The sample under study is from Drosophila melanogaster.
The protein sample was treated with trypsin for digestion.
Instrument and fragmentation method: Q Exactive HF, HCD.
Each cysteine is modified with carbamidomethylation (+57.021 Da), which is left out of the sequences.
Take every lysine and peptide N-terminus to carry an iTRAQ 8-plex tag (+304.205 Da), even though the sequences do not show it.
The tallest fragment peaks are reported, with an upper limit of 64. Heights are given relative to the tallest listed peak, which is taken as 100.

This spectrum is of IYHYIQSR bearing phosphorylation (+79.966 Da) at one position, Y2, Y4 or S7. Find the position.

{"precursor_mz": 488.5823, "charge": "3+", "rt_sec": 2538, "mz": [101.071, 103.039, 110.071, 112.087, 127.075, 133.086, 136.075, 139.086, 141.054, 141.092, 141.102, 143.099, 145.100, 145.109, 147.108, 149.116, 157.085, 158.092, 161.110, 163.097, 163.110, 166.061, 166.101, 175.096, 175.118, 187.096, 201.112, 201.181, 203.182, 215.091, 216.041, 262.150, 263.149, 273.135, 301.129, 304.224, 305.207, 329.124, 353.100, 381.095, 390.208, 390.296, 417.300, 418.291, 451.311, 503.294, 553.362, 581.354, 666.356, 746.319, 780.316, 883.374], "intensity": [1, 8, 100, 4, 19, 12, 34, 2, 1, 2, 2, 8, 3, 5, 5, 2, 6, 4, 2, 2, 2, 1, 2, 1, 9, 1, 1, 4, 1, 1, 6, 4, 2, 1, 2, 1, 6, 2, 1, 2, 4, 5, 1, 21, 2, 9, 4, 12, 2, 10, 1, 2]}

The position is Y4, as in IYHY[+79.9663]IQSR. Localization to Y4 is in line with b2 at 581.354, y5 at 746.319 and y6 at 883.374; localization to Y2 is not. Evidence: y2 at 262.150, y3 at 390.208 and y4 at 503.294. Fits Y4. Does not fit S7.

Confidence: very strong
Peak assignments:
imm. H 110.071
imm. Y 136.075
b1 418.291
b2 581.354
y5 746.319
y1 175.118
y4 503.294
imm. Y(ph) 216.041
a1 390.296
y1-NH3 158.092
imm. R-NH3 112.087
a2 553.362
y2 262.150
y3 390.208
y6 883.374
internal HY[+79.9663] 381.095
internal YH 301.129
y3-NH3²⁺ 187.096
internal HY[+79.9663]-CO 353.100
internal YH-CO 273.135
imm. Q 101.071